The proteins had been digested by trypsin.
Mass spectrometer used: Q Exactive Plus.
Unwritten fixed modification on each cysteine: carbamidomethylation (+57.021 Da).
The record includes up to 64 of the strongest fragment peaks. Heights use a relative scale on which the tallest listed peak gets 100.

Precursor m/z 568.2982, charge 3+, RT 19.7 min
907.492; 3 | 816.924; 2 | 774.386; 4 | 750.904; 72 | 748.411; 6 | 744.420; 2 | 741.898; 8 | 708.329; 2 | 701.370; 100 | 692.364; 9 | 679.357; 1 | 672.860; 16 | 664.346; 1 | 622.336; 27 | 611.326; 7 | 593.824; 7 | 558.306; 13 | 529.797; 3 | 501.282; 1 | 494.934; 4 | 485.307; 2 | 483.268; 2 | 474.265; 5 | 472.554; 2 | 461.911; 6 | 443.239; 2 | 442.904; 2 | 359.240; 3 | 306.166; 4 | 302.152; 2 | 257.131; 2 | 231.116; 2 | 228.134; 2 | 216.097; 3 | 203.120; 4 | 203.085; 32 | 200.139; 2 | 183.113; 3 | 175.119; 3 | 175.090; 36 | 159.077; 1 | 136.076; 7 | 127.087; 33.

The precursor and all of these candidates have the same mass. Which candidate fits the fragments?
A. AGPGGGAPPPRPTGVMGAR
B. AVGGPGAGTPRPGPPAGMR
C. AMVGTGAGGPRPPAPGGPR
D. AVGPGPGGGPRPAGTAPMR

C, peptide AMVGTGAGGPRPPAPGGPR. Number of matched b and y ions: 1 for A, 2 for B, 13 for C and 2 for D.

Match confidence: secure, 99%
Fragment assignments: GT internal 159.077 | a(2) 175.090 | y(1) 175.119 | b(2) 203.085 | MV-CO internal 203.120 | GTG internal 216.097 | MV internal 231.116 | b(3) 302.152 | y(5) 483.268 | y(10)++ 501.282 | y(11)++ 529.797 | y(12)++ 558.306 | y(13)++ 593.824 | y(14)++ 622.336 | y(15)-NH3++ 664.346 | y(15)++ 672.860 | y(16)-H2O++ 692.364 | y(16)++ 701.370 | y(17)-H2O++ 741.898 | y(8) 748.411 | y(17)++ 750.904